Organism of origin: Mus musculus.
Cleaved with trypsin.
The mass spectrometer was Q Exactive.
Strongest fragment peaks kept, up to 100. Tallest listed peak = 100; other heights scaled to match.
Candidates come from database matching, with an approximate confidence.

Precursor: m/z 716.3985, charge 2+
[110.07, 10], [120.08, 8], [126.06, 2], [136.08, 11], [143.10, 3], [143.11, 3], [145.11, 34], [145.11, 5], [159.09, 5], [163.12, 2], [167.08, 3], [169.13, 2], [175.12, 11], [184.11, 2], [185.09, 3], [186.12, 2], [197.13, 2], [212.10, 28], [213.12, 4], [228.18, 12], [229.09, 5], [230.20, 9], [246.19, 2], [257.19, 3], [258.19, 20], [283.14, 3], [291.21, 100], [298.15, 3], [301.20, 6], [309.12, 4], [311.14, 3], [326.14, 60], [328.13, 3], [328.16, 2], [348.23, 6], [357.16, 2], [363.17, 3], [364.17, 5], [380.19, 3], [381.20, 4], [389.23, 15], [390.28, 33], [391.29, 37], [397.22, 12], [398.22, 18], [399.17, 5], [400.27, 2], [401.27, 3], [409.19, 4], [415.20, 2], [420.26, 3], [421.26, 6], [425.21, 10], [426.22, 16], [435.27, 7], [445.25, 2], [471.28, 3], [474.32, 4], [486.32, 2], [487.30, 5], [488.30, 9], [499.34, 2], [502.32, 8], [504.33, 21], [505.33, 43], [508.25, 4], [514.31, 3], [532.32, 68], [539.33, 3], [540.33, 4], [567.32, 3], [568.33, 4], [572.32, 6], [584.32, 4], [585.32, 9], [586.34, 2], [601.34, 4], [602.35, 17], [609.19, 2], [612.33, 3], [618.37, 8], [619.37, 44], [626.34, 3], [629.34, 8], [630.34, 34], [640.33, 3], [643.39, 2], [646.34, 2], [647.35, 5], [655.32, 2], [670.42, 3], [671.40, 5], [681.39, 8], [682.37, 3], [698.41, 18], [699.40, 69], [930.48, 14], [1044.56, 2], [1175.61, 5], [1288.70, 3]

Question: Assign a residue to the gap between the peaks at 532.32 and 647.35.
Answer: The difference is 115.03, which corresponds to aspartate (D), residue mass 115.03.

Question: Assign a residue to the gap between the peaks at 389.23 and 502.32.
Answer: Difference 113.09, in line with leucine or isoleucine (L/I) (residue mass 113.08).

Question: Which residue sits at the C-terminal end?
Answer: K, that is, lysine.

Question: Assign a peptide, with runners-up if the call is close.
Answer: (itraq4)-IMLPWDPSGK(itraq4)
Est. probability: 0.99

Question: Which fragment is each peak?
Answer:
145.11 → whole tag
159.09 → immonium W
230.20 → a1
258.19 → b1
291.21 → y1
348.23 → y2
389.23 → b2
399.17 → int(PWD)
435.27 → y3
474.32 → a3
502.32 → b3
514.31 → y4-H2O
532.32 → y4
647.35 → y5
930.48 → y7

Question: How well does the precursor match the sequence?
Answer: Error in ppm: -0.8 (calculated m/z 716.3990).

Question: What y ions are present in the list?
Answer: y1, y2, y3, y4, y5 and y7.

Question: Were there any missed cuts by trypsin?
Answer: No site was missed.

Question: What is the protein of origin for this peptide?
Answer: Small ribosomal subunit protein uS3 (Rps3, P62908), residues 188 to 197.